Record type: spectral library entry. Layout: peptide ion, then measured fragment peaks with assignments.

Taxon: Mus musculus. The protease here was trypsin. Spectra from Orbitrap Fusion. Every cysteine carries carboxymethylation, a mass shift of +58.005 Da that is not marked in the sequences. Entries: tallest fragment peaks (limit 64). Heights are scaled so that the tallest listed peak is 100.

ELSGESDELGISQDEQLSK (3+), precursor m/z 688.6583
181.062  3
187.072  5 (int(GE))
197.129  7
201.124  3 (int(LS))
215.140  19 (a2)
216.099  11 (int(SQ))
225.124  4 (b2-H2O)
234.146  15 (y2)
243.135  6 (b2)
245.078  4 (int(DE))
274.105  12 (int(SGE))
294.147  3
312.157  6 (b3-H2O)
314.103  3 (int(ESD-H2O))
331.127  4 (int(SQD))
332.111  7 (int(ESD))
347.232  9 (y3)
351.168  4
369.179  4 (b4-H2O)
373.137  6 (int(QDE))
445.198  3 (int(SDEL))
458.154  4
459.217  4 (y8-NH3++)
467.731  4 (y8++)
472.292  3
475.291  8 (y4)
498.223  8 (b5-H2O)
502.216  3
567.243  4
587.200  5
588.223  5
604.334  10 (y5)
605.210  4
631.264  5
682.264  4
700.287  8 (b7-H2O)
701.309  7
718.295  9 (b7)
719.362  39 (y6)
757.311  4
775.318  6
802.448  4
811.318  5
813.361  3
829.332  11 (b8-H2O)
830.387  12 (y7-NH3)
847.403  16
870.397  5
886.351  3
888.404  5
899.418  3
904.365  5
913.449  4
916.443  8 (y8-H2O)
934.453  100 (y8)
942.408  3 (b9-H2O)
960.430  4 (b9)
981.423  5
999.434  13 (b10-H2O)
1017.447  19 (b10)
1047.539  12 (y9)
1086.552  4 (y10-H2O)
1104.560  31 (y10)
1217.639  5 (y11)
P(correct): 99%

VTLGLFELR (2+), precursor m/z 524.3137
110.140  4
114.542  4
120.081  22 (immonium F)
128.107  15
129.103  8
144.102  6
147.114  5
149.138  11
149.178  18
154.323  4
171.114  6 (int(LG))
173.129  37 (a2)
175.120  17 (y1)
183.114  9 (b2-H2O)
187.145  17
201.125  22 (b2)
233.166  18
288.205  24 (y2)
417.248  8 (y3)
515.331  9
564.320  41 (y4)
671.808  6
677.401  13 (y5)
708.946  5
734.427  100 (y6)
788.449  34
847.510  85 (y7)
948.558  23 (y8)
1027.112  6
P(correct): 99%